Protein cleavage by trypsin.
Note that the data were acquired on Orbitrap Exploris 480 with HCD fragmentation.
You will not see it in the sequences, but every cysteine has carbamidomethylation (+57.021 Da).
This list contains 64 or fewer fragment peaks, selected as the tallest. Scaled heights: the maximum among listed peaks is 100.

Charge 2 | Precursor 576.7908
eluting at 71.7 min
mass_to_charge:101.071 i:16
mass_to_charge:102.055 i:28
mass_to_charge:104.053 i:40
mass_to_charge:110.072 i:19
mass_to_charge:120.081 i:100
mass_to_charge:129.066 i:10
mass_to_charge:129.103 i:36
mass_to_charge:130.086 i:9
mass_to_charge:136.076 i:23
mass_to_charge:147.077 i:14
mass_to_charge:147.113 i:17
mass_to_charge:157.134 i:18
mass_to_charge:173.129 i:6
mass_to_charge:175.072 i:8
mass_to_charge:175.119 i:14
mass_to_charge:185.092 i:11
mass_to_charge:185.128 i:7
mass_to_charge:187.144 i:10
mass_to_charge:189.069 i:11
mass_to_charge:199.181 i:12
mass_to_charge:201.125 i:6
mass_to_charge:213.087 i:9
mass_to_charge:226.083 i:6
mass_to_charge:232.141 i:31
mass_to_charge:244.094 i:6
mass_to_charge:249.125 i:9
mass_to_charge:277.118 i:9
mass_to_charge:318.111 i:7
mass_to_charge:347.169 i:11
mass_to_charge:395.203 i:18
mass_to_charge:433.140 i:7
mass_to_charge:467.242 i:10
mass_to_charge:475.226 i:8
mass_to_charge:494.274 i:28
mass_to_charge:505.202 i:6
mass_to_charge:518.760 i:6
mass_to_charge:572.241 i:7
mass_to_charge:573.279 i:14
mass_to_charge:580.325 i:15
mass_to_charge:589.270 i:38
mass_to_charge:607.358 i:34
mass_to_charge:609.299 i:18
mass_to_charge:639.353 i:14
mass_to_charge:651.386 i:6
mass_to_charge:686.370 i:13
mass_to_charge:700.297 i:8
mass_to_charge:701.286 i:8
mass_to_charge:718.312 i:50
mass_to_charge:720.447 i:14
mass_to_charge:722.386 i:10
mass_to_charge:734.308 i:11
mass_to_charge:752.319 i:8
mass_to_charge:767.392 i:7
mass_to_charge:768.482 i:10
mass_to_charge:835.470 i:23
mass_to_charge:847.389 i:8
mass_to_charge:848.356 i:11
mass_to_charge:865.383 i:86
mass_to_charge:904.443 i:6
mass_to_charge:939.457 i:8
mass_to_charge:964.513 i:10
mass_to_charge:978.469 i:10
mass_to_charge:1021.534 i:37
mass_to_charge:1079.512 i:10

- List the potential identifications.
  MGEDLLVYGR - firm

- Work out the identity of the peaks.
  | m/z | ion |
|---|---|
| 102.055 | imm(E) |
| 104.053 | imm(M) |
| 136.076 | imm(Y) |
| 175.119 | y1 |
| 189.069 | b2 |
| 232.141 | y2 |
| 318.111 | b3 |
| 395.203 | y3 |
| 433.140 | b4 |
| 494.274 | y4 |
| 607.358 | y5 |
| 720.447 | y6 |
| 835.470 | y7 |
| 964.513 | y8 |
| 978.469 | b9 |
| 1021.534 | y9 |

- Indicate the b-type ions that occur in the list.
  b2, b3, b4 and b9.